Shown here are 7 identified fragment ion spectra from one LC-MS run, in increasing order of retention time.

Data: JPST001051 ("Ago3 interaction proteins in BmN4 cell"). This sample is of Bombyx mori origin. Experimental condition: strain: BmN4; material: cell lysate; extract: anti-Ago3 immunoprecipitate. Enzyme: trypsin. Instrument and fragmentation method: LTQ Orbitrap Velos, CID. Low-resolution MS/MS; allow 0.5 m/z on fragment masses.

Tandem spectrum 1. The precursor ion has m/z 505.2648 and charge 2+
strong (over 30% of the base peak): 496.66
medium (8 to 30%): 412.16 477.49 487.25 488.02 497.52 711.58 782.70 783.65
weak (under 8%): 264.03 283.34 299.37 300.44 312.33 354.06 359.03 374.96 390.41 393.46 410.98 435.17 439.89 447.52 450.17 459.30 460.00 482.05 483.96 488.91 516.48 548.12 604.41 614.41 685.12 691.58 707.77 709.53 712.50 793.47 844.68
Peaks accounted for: 299.37 [b3], 390.41 [y4], 477.49 [y5], 496.66 [precursor-H2O^2], 516.48 [b5-NH3], 614.41 [y6], 711.58 [y7], 712.50 [y7 M+1], 782.70 [y8]
Best match: QVAPHSSAGR 99%

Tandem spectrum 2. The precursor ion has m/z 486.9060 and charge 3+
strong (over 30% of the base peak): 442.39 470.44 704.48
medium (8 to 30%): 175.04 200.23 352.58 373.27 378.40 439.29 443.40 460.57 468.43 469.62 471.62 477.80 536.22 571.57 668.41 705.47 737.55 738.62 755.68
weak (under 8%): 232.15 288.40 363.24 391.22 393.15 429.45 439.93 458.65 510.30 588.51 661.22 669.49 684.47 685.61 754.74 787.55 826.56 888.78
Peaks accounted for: 378.40 [y9^2], 439.29 [b4], 536.22 [b5], 571.57 [y7], 704.48 [b7], 705.47 [b7 M+1], 737.55 [y9-H2O], 738.62 [y9-H2O M+1], 755.68 [y9], 826.56 [y10], 888.78 [b9]
Best match: HDDAPPAPSPAAAGGK 90%

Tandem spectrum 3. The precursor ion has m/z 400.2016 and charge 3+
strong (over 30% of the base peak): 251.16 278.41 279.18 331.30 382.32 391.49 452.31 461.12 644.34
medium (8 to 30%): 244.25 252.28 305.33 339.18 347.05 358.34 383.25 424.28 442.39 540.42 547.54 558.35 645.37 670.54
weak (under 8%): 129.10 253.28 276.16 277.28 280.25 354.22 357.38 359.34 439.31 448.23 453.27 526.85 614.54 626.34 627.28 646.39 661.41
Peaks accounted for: 251.16 [a2], 278.41 [y5^2], 305.33 [y3], 424.28 [y4-H2O], 442.39 [y4], 461.12 [y8^2], 526.85 [b9^2], 626.34 [b5-H2O], 644.34 [b5], 645.37 [b5 M+1], 670.54 [y6]
Best match: DYLHDIHSAK 99%

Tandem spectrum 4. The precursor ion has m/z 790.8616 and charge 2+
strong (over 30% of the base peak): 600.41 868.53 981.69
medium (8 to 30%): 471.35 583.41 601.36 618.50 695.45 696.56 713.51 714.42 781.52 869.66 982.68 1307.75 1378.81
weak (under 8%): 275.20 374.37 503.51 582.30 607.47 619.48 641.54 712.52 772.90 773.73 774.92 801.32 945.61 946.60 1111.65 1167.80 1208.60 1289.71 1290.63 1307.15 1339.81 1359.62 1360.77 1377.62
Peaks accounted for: 275.20 [y3], 374.37 [y4], 471.35 [b5], 503.51 [y5], 582.30 [b6-H2O], 583.41 [b6-NH3], 600.41 [b6], 601.36 [b6 M+1], 618.50 [y6], 619.48 [y6 M+1], 641.54 [y12^2], 695.45 [b7-H2O], 696.56 [b7-NH3], 713.51 [b7], 781.52 [y7], 868.53 [y8], 869.66 [y8 M+1], 945.61 [b9-H2O], 981.69 [y9], 982.68 [y9 M+1], 1167.80 [y11], 1289.71 [b12-NH3], 1290.63 [b12-NH3 M+1], 1359.62 [b13-H2O], 1360.77 [b13-NH3], 1377.62 [b13]
Best match: (ac)-AEGNGEISYDEVAGK 99%

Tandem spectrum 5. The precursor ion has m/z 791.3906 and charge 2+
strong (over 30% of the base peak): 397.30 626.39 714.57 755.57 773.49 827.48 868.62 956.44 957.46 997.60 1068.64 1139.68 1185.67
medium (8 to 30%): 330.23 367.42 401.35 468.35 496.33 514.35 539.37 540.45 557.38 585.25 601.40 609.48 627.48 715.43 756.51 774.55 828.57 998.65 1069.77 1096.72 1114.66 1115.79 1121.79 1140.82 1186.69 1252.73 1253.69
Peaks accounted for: 330.23 [b3], 397.30 [y3], 468.35 [y4], 496.33 [b5-H2O], 514.35 [b5], 539.37 [y5], 540.45 [y5 M+1], 557.38 [a6], 585.25 [b6], 609.48 [y6-NH3], 626.39 [y6], 627.48 [y6 M+1], 714.57 [b7], 715.43 [b7 M+1], 755.57 [y7], 756.51 [y7 M+1], 827.48 [b8], 828.57 [b8 M+1], 868.62 [y8], 956.44 [b9], 997.60 [y9], 998.65 [y9 M+1], 1068.64 [y10], 1069.77 [y10 M+1], 1114.66 [b11], 1139.68 [y11], 1140.82 [y11 M+1], 1185.67 [b12], 1186.69 [b12 M+1], 1252.73 [y12], 1253.69 [y12 M+1]
Best match: AEEIAAEIESAASYK 99%

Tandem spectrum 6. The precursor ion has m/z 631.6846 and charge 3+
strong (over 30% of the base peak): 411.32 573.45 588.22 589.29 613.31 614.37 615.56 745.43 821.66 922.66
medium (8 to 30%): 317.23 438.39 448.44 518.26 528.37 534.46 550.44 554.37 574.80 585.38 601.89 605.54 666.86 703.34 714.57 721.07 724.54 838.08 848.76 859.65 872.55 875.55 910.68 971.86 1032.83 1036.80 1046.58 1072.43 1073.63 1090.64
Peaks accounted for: 411.32 [y7^2], 518.26 [y9^2], 574.80 [y10^2], 585.38 [b11^2], 724.54 [y6], 745.43 [b7], 821.66 [y7], 838.08 [y15-H2O^2], 922.66 [y8]
Best match: TVEATNEILTPPEPLIR 90%
From protein: Uncharacterized protein (A0A8R1WHV7)

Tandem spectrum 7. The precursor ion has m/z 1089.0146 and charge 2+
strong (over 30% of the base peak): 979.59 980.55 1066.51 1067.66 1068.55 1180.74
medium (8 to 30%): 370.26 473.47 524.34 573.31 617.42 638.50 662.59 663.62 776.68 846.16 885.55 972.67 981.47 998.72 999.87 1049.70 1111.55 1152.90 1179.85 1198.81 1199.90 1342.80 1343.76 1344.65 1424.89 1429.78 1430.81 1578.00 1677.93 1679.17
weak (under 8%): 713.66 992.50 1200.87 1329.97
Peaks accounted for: 524.34 [y3], 638.50 [y5], 979.59 [y8], 980.55 [y8 M+1], 998.72 [b9], 999.87 [b9 M+1], 1066.51 [y9], 1067.66 [y9 M+1], 1179.85 [y10], 1180.74 [b11-H2O], 1198.81 [b11], 1342.80 [y11], 1424.89 [b13], 1429.78 [y12], 1430.81 [y12 M+1], 1677.93 [y14]
Best match: IITGDTFSYLSPEDGGWYR 99%